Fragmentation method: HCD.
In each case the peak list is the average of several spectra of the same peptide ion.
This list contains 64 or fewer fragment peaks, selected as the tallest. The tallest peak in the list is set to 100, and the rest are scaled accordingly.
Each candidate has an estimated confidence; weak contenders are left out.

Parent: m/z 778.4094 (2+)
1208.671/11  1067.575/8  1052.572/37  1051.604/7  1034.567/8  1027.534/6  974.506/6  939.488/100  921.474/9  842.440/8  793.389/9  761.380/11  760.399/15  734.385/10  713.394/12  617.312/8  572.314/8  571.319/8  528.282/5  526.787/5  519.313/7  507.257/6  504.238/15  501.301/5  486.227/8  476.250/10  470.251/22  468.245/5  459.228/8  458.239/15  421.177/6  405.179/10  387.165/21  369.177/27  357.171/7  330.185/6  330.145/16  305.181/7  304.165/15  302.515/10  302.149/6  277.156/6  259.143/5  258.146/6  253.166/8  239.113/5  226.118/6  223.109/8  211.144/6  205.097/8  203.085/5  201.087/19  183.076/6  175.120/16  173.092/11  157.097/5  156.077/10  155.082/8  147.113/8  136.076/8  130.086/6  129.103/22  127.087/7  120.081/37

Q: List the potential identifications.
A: EAFGVLPEGHTLSAK - 99%

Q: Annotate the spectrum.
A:
m/z 939.488: y9
m/z 1052.572: y10
m/z 120.081: imm. F
m/z 129.103: y1-H2O
m/z 470.251: y9++
m/z 387.165: b4-H2O
m/z 201.087: b2
m/z 330.145: b3-H2O
m/z 304.165: internal-FGV
m/z 504.238: b5
m/z 713.394: y7
m/z 173.092: a2
m/z 1208.671: y12
m/z 405.179: b4
m/z 476.250: a5
m/z 921.474: y9-H2O
m/z 147.113: y1
m/z 1034.567: y10-H2O
m/z 842.440: y8
m/z 205.097: internal-FG
m/z 486.227: b5-H2O
m/z 519.313: y5
m/z 305.181: y3
m/z 183.076: b2-H2O
m/z 130.086: y1-NH3
m/z 211.144: internal-LP
m/z 421.177: internal-PEGH
m/z 157.097: internal-GV
m/z 501.301: y5-H2O
m/z 526.787: y10++
m/z 239.113: internal-HT

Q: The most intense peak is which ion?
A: Identity of m/z 939.488: y9 - the last 9 residues (PEGHTLSAK), charge 1+.